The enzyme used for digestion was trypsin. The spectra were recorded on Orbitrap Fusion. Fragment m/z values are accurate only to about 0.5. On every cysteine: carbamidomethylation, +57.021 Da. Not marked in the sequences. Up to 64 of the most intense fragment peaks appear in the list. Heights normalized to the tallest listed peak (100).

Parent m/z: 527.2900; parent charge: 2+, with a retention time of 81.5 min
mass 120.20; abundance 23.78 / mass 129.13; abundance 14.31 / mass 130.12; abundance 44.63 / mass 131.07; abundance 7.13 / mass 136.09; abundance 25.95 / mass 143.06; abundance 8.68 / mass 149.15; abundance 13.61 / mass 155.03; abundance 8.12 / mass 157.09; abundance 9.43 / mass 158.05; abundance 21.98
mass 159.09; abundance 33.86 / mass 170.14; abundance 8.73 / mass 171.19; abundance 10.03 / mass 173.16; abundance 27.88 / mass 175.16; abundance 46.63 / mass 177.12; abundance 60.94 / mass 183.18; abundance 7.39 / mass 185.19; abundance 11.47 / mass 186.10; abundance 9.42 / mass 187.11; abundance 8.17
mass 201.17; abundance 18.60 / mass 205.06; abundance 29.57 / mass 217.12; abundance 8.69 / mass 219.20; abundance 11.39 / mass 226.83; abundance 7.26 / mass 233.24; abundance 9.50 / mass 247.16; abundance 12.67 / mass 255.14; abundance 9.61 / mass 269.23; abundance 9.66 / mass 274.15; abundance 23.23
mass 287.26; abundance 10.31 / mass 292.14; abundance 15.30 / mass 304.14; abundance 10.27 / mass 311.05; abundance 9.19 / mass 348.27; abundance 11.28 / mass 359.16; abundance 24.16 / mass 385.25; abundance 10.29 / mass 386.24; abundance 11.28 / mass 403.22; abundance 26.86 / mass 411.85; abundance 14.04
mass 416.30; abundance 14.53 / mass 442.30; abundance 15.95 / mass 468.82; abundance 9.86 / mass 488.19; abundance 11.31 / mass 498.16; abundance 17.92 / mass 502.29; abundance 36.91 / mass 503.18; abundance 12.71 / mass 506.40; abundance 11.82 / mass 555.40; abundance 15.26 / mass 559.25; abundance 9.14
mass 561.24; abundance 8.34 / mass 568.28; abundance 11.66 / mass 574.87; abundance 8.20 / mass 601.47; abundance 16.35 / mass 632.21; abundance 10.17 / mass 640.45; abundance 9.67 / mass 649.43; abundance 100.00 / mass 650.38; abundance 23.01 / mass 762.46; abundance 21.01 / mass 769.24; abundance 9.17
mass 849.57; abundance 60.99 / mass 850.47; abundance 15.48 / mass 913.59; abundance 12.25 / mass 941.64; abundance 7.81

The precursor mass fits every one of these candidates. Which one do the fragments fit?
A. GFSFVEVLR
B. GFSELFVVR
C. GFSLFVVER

It's C: GFSLFVVER. Count the b and y ions that match: 5 for A, 6 for B and 9 for C.

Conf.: 0.99
Peak annotations: 120.20 = F immonium, 157.09 = y1-H2O, 175.16 = y1, 177.12 = a2, 205.06 = b2, 274.15 = b3-H2O, 292.14 = b3, 304.14 = y2, 385.25 = y3-H2O, 386.24 = y3-NH3, 403.22 = y3, 502.29 = y4, 503.18 = y4 isotope, 649.43 = y5, 650.38 = y5 isotope, 762.46 = y6, 849.57 = y7, 850.47 = y7 isotope